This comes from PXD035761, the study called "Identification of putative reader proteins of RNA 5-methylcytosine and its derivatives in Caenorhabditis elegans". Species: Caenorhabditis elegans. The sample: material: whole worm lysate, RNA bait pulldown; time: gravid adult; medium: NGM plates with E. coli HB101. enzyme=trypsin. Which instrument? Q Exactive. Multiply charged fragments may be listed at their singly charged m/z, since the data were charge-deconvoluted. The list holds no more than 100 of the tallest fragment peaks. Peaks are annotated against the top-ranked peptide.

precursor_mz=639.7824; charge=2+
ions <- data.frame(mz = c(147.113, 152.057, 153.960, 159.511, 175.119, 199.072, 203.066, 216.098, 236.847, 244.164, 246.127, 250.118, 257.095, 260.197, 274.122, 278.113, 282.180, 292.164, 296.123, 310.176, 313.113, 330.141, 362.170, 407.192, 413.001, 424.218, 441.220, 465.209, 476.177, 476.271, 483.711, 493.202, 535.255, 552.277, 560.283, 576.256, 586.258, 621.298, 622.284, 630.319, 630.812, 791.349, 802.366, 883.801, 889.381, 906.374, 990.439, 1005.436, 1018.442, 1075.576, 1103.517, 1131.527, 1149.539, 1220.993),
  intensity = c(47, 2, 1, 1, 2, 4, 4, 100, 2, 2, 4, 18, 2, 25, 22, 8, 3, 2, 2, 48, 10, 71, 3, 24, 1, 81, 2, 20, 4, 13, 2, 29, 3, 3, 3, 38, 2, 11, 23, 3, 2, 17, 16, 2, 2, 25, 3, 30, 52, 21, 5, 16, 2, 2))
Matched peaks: 576.256 = y5+, 1005.436 = y9+, 906.374 = y8+, 274.122 = b2+, 791.349 = y7+, 246.127 = a2+, 175.119 = y1+
Peptide: LC(+57.02)VDSQPGC(+57.02)SR (firm)
PTMs: carbamidomethylation on C2 and carbamidomethylation on C9; Error: +0.8 ppm; Protein match: Uncharacterized protein D1044.6 (D1044.6, P41954); Organism: Caenorhabditis elegans; Neutral mass: 1277.550 Da; Order not shown by the fragments: L1-C2, S5-Q6, P7-S10